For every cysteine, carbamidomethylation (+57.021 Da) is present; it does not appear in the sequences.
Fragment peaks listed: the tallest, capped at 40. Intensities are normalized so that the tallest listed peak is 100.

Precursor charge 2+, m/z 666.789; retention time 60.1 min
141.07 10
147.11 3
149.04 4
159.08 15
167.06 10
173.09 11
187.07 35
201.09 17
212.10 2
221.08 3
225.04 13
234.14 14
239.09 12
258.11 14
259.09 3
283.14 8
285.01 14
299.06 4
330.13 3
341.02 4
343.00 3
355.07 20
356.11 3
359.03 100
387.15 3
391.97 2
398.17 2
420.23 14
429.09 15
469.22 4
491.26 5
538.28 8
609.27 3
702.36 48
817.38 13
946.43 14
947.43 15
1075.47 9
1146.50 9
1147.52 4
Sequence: GEAEEDPNAWSK
Match probability: 99%
Calculated mass: 1331.5630 Da
Explained intensity: 46%
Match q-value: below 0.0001
Measured neutral mass: 1331.563 Da
Residues whose order the peaks leave open: G1-E2, P7-N8
Assignments:
  147.11 y1
  159.08 a2
  187.07 b2
  234.14 y2
  258.11 b3
  283.14 int PNA
  330.13 int EAE
  387.15 b4
  420.23 y3
  469.22 int PNAW
  491.26 y4
  702.36 y6
  817.38 y7
  946.43 y8
  947.43 y8 M+1
  1075.47 y9
  1146.50 y10

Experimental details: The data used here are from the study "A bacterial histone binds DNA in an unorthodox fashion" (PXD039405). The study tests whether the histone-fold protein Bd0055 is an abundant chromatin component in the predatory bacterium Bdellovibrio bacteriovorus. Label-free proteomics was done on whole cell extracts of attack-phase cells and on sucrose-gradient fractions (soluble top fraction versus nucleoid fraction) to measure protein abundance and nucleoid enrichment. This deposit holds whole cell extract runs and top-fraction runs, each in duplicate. Protein digestion was performed with trypsin. Fragmentation method: HCD.